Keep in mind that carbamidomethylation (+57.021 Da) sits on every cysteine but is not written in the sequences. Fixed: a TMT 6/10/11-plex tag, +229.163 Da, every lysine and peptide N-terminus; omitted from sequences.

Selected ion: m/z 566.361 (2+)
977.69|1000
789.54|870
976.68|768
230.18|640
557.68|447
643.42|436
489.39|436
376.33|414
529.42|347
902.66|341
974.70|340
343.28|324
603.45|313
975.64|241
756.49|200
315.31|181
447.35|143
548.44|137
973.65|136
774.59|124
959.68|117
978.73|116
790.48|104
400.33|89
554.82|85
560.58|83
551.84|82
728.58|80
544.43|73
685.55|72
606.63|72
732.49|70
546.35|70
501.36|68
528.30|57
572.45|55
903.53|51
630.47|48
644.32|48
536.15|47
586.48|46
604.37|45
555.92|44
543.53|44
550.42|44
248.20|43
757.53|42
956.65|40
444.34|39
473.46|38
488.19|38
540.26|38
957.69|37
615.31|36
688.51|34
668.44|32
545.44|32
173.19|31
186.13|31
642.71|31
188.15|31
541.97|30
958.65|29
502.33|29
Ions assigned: 376.33 is y1, 489.39 is y2, 528.30 is b4, 643.42 is b5, 756.49 is b6, 586.48 is y3-H2O, 557.68 is prec-H2O 2+, 644.32 is b5 iso1, 757.53 is b6 iso1
First choice: GGALDIK (prob. 55%); STAPVAK (prob. 10%)
Neutral mass: 1130.707 Da

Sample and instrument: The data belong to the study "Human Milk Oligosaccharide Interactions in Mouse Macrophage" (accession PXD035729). This sample is of Mus musculus origin. Sample conditions: strain: RAW 264.7; material: macrophage cells; extract: streptavidin enrichment of probe-crosslinked proteins. Digestion enzyme: trypsin. Fragmentation by CID. Fragment masses are of low resolution, good to about 0.5 m/z.